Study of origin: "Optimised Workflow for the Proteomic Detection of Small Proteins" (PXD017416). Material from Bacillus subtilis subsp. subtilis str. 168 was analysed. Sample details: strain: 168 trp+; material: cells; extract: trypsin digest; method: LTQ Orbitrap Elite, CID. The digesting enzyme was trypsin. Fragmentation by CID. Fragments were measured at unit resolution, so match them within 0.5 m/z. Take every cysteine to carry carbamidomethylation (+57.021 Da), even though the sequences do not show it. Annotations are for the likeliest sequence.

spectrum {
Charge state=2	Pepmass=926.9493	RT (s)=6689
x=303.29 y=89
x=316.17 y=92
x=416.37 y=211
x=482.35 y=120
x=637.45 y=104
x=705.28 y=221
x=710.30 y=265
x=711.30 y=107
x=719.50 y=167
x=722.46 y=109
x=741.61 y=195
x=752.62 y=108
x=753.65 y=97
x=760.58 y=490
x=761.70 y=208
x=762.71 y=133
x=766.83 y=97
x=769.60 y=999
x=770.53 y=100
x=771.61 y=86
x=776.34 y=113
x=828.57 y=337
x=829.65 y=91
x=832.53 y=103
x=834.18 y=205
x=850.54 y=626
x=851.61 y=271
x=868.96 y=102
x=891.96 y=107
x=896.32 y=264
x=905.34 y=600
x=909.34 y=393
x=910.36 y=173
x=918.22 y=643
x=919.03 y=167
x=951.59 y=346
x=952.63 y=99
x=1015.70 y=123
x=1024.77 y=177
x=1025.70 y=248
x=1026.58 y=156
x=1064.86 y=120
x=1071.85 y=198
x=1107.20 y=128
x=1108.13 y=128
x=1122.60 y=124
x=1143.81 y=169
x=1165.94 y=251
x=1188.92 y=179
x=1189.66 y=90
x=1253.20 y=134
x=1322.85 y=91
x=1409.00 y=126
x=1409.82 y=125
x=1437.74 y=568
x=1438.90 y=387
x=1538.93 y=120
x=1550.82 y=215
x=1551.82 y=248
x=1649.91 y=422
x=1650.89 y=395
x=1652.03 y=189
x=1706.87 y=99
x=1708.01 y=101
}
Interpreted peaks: {"y3": 303.29, "y4": 416.37, "y8": 828.57, "y11": 1143.81, "y15 2+": 769.60, "y16 2+": 834.18, "b2": 316.17, "b6": 710.30, "b10": 1122.60, "b13": 1437.74, "b14": 1550.82, "b15": 1649.91, "b16": 1706.87, "y15-H2O 2+": 760.58, "precursor-H2O 2+": 918.22, "b6 13C": 711.30, "y8 13C": 829.65, "b13 13C": 1438.90, "b14 13C": 1551.82, "b15 13C": 1650.89, "b16 13C": 1708.01}
Proposed peptide: WEEGGETLTPSLDLVGK with a sodium ion in place of a proton (+21.982 Da); the site is not settled - 0.90
From protein: Alkyl hydroperoxide reductase C (ahpC, P80239)
Taxon: Bacillus subtilis